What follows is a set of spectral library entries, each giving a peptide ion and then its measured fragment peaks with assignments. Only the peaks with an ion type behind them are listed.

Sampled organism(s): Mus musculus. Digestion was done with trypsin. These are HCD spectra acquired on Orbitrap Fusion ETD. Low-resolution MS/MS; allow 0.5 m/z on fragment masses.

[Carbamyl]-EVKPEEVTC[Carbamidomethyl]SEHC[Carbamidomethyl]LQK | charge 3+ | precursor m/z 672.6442
129.06 61 y1-18
147.09 7 y1
173.02 16 b1
258.08 9 y2-17
615.66 19 y15^3
685.46 9 y5
696.02 8 y11^2
809.09 100 y13^2
814.33 6 y6
871.51 12 b14^2
872.79 10 y14^2
901.45 8 y7
1162.48 7 y9
ID confidence: fairly confident

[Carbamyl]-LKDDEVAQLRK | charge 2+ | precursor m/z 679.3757
129.14 100 a1
147.12 86 y1
537.69 22 y9^2
601.32 23 y10^2
615.51 34 y5
616.47 17 y5 M+1
843.51 20 y7
941.47 57 y8-17
1073.54 44 y9
1184.65 47 y10-17
1185.65 24 y10-17 M+1
ID confidence: fairly confident